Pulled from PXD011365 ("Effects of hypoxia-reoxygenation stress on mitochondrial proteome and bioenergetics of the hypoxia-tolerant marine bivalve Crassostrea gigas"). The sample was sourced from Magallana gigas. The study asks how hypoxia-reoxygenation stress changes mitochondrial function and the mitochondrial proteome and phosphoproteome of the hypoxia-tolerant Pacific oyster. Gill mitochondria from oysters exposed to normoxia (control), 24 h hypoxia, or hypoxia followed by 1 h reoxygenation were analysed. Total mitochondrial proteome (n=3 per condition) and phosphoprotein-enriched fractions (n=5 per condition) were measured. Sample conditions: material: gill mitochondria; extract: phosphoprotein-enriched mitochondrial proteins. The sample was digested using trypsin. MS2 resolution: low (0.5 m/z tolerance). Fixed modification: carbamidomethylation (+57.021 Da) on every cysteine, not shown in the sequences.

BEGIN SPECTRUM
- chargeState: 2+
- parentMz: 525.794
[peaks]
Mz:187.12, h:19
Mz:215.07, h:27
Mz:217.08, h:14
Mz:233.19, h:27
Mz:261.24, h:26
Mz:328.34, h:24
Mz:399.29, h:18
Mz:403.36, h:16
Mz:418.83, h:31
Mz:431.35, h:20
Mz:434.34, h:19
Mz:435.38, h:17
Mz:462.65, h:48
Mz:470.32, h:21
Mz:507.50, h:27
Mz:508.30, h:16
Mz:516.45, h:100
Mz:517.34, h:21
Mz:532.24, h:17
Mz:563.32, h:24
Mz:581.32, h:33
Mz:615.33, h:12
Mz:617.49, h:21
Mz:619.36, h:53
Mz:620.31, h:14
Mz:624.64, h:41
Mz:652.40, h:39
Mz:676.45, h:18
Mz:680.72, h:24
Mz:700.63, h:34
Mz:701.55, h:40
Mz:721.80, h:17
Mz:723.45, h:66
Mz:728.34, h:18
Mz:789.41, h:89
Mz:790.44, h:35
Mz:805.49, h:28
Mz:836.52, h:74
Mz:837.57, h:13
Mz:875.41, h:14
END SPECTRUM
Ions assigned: 434.34 = y4 | 581.32 = y5 +F | 652.40 = y6 +A | 723.45 = y7 +A | 836.52 = y8 +I | 418.83 = y8++ | 215.07 = b2 +DV | 328.34 = b3 +I | 399.29 = b4 +A | 470.32 = b5 +A | 617.49 = b6 +F | 805.49 = b8 +ST | 563.32 = y5-H2O | 187.12 = a2 | 676.45 = a7 | 837.57 = y8 isotope
What it could be: {"DVIAAFSTVK": 0.99}
Modifications: none | Formula: C48H79N11O15 | Explained intensity: 39%